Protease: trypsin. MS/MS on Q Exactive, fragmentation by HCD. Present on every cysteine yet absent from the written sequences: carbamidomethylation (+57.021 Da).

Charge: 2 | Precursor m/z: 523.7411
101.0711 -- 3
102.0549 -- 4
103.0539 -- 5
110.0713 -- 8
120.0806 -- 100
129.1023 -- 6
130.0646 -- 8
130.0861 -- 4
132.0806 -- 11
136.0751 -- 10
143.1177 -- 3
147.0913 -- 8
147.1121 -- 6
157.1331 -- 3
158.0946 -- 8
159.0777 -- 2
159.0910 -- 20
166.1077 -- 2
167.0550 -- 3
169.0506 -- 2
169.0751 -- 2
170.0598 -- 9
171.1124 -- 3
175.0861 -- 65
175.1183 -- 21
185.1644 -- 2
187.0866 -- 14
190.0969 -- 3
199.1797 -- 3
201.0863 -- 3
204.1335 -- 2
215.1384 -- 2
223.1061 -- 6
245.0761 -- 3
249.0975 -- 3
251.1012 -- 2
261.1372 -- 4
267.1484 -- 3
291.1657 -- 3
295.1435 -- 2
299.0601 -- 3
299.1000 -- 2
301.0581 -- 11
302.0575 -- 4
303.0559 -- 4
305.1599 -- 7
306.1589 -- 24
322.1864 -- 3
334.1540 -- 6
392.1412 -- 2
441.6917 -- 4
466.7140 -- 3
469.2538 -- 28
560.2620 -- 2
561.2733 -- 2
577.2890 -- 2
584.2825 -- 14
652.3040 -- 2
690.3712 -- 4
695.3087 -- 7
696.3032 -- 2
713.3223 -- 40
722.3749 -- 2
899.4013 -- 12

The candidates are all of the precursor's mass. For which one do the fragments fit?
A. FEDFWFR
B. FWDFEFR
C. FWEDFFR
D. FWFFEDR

Option C, FWEDFFR.

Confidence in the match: 99%
Explained peaks: 120.0806 immonium F; 713.3223 y5; 469.2538 y3; 306.1589 a2; 175.1183 y1; 159.0910 immonium W; 584.2825 y4; 899.4013 y6; 158.0946 y1-NH3; 305.1599 y2-NH3; 695.3087 y5-H2O; 334.1540 b2; 102.0549 immonium E; 441.6917 y6-NH3 2+; 245.0761 int. ED; 322.1864 y2; 267.1484 int. FF-CO; 295.1435 int. FF; 696.3032 y5-NH3; 392.1412 int. EDF